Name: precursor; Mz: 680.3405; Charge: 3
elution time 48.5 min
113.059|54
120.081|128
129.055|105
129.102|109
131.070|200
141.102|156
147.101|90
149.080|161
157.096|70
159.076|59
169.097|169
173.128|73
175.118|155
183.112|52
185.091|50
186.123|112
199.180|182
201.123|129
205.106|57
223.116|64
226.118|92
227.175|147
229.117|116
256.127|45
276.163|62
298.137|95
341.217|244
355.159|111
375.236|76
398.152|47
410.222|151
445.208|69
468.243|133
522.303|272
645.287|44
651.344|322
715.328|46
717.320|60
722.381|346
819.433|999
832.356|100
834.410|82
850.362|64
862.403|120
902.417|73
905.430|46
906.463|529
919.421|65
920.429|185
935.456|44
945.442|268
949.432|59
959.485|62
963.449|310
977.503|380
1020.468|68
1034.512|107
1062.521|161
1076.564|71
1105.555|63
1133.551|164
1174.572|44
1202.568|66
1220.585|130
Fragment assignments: 175.118 y1 | 276.163 y2 | 375.236 y3 | 522.303 y4 | 651.344 y5 | 722.381 y6 | 819.433 y7 | 410.222 y7^2+ | 906.463 y8 | 977.503 y9 | 1076.564 y10 | 229.117 b2 | 715.328 b6 | 862.403 b7 | 963.449 b8 | 1062.521 b9 | 1133.551 b10 | 1220.585 b11 | 959.485 y9-18 | 298.137 b3-18 | 945.442 b8-18 | 1202.568 b11-18 | 201.123 a2 | 834.410 a7 | 935.456 a8 | 1105.555 a10 | 141.102 internal PA-28 | 157.096 internal SP-28 | 159.076 internal AS | 169.097 internal PA | 185.091 internal SP | 256.127 internal ASP | 445.208 internal PAEF | 120.081 imm F
Top hit: IDSQRDFTVASPAEFVTR
Probability: 90%
PTMs: none | Precursor mass error: -6.0 ppm | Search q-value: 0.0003 | Protein: Acetyl-CoA carboxylase 1 (ACACA, Q13085) | Position in protein: 94-111

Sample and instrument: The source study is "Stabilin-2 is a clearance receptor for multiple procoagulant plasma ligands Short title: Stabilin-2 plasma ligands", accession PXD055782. Taxon: Homo sapiens. Experimental condition: material: cultured cells incubated with human plasma; treatment: human plasma and biotin (TurboID proximity labeling); extract: streptavidin pull-down of biotinylated proteins. The enzyme used for digestion was trypsin. Data were collected with HCD fragmentation on Q Exactive.